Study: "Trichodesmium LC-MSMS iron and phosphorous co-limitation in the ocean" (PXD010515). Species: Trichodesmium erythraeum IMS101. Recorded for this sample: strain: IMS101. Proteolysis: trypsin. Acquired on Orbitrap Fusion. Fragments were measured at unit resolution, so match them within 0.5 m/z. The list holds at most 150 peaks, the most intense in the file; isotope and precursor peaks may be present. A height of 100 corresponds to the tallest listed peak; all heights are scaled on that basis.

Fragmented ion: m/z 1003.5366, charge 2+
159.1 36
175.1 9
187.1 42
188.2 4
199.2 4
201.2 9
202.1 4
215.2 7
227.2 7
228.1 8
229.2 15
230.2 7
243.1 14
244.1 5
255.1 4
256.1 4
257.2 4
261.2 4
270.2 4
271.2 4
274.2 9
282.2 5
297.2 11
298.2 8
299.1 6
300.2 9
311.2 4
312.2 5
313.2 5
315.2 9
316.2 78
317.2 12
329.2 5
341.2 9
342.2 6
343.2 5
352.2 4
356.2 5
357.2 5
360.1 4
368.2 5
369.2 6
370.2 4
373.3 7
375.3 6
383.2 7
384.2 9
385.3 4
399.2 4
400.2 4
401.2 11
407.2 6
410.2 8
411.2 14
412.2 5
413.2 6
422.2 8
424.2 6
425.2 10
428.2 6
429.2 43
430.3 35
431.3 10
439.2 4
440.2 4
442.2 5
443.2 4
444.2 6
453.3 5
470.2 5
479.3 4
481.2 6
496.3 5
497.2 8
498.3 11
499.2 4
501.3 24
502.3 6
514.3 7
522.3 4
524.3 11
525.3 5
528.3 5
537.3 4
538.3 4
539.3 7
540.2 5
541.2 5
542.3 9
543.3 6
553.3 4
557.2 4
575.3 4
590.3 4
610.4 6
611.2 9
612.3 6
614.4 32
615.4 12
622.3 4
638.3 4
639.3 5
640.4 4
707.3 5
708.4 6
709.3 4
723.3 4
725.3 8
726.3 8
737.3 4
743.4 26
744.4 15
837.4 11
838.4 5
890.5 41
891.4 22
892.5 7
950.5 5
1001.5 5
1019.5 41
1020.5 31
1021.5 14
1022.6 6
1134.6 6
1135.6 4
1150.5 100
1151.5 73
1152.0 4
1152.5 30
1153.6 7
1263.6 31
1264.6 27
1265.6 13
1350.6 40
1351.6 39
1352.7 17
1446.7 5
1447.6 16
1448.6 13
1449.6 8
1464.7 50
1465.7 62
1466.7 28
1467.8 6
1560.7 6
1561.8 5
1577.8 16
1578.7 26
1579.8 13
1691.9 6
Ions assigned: 175.1 y1, 274.2 y2, 373.3 y3, 430.3 y4, 501.3 y5, 614.4 y6, 890.5 y8, 1019.5 y9, 1150.5 y10, 1263.6 y11, 1350.6 y12, 1464.7 y13, 1577.8 y14, 187.1 b2, 316.2 b3, 429.2 b4, 542.3 b5, 256.1 y2-18, 356.2 y3-17, 413.2 y4-17, 1001.5 y9-18, 1446.7 y13-18, 1447.6 y13-17, 411.2 b4-18, 524.3 b5-18, 638.3 b6-18, 639.3 b6-17, 725.3 b7-18, 159.1 a2, 401.2 a4, 514.3 a5, 743.4 y7 or b7, 431.3 y4 isotope, 502.3 y5 isotope, 615.4 y6 isotope, 891.4 y8 isotope, 1020.5 y9 isotope, 1151.5 y10 isotope, 1264.6 y11 isotope, 1351.6 y12 isotope, 1448.6 y13-17 isotope
Best match: SVELLNSIMEFELAGVVR
Confidence: 0.99
Runners-up: nothing close
Modified residues: none
Protein match: Ferritin and Dps (Tery_2787, Q110V6)
Position in protein: 12-29
Species: Trichodesmium erythraeum
Order not fixed by the main ion series: S1-V2, F11-E12